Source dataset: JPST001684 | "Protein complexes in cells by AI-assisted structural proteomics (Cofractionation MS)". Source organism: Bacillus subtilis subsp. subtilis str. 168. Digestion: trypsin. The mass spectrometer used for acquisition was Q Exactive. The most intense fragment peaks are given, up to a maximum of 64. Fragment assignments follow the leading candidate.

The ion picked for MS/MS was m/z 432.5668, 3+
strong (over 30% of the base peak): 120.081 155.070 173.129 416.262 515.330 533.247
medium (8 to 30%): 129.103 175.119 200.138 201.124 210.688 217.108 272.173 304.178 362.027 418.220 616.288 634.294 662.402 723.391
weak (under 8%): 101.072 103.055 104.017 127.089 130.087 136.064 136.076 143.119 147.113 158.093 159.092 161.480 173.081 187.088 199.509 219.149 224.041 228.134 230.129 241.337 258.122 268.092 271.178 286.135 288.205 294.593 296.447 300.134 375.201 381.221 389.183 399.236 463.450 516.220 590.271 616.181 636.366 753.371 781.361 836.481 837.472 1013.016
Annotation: {"imm(Q)": 101.072, "imm(F)": 120.081, "y1-NH3": 158.093, "y1": 175.119, "VQ-CO internal": 200.138, "VQ internal": 228.134, "b4-H2O^2": 258.122, "y2-NH3": 271.178, "y2": 288.205, "b2": 304.178, "FVQ internal": 375.201, "y3-NH3": 399.236, "y3": 416.262, "b3": 418.220, "y4": 515.330, "b4-NH3": 516.220, "b4": 533.247, "b5-H2O": 616.288, "b5": 634.294, "y5": 662.402, "a6": 753.371, "b6": 781.361}
Peptide: RFNDTFVQIR
Conf.: very strong, 99%
Close rivals: none
Modified residues: none | Chemical formula: C58H90N18O16 | Monoisotopic mass: 1294.6782 Da | Error: +0.3 ppm | Matched intensity: 56% | Backbone bonds with an ion: 8 of 9 | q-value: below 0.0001 | Organism: Bacillus subtilis